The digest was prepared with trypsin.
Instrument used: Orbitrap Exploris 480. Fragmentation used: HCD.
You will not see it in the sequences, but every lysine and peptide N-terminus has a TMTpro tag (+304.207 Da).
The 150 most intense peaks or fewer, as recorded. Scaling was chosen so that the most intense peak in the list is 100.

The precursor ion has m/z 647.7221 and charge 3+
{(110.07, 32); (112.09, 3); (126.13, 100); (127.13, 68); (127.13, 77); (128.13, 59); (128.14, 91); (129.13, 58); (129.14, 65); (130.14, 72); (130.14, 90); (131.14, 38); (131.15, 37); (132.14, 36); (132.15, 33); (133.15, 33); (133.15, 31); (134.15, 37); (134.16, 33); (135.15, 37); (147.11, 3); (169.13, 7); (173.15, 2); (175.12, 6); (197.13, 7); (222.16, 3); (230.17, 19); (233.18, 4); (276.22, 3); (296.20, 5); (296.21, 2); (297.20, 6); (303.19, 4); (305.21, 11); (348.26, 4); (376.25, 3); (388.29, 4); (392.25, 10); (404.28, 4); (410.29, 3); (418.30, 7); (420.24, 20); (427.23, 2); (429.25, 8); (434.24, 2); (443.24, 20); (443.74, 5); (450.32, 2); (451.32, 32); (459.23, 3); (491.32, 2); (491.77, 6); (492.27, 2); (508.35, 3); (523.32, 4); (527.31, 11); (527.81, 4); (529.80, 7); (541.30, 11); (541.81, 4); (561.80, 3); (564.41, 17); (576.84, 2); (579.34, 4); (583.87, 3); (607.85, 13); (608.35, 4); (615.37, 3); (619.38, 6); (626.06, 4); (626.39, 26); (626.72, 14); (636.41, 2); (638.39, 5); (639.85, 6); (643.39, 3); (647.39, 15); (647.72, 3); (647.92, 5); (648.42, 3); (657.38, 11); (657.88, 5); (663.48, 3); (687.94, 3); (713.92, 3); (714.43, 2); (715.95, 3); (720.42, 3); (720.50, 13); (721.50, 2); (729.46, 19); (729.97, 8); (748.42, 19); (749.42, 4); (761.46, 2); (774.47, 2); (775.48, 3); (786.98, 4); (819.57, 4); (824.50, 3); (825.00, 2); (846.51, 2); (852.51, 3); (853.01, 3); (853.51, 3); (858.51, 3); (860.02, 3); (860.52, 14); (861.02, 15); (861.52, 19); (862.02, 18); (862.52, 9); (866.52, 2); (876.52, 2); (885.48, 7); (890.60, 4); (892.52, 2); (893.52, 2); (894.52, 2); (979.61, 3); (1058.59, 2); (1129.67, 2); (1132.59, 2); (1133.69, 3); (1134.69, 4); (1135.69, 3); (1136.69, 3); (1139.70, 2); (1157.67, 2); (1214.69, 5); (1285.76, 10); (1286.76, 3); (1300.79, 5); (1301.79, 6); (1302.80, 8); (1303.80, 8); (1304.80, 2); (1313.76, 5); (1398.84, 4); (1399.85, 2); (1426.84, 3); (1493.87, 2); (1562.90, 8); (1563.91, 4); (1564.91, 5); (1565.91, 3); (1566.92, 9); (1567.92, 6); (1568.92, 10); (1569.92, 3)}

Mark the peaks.
451.32 y1; 564.41 y2; 663.48 y3; 720.50 y4; 819.57 y5; 410.29 y5++; 890.60 y6; 687.94 y10++; 761.46 y11++; 420.24 b1; 561.80 b7++; 639.85 b9++; 729.46 y11-CH4SO++; 1058.59 b7-CH4SO; 1157.67 b8-CH4SO; 1214.69 b9-CH4SO; 1313.76 b10-CH4SO; 1426.84 b11-CH4SO; 392.25 a1; 626.39 p-CH4SO+++; 647.72 p+++; 112.09 immonium R-NH3; 305.21 tag ion; 126.13 tag reporter; 127.13 tag reporter; 127.13 tag reporter; 128.13 tag reporter; 128.14 tag reporter; 129.13 tag reporter; 129.14 tag reporter; 130.14 tag reporter; 130.14 tag reporter; 131.14 tag reporter; 131.15 tag reporter; 132.14 tag reporter; 132.15 tag reporter; 133.15 tag reporter; 133.15 tag reporter; 134.15 tag reporter; 134.16 tag reporter; 135.15 tag reporter; 626.72 p-CH4SO+++ isotope; 721.50 y4 isotope; 729.97 y11-CH4SO++ isotope

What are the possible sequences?
DM(ox)RQTVAVGVIK [0.99]

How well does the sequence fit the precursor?
The calculated value is m/z 647.7197, and the resulting error is +3.6 ppm.

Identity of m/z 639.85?
The peak at m/z 639.85 is b9++: the first 9 residues (DMRQTVAVG), charge 2+.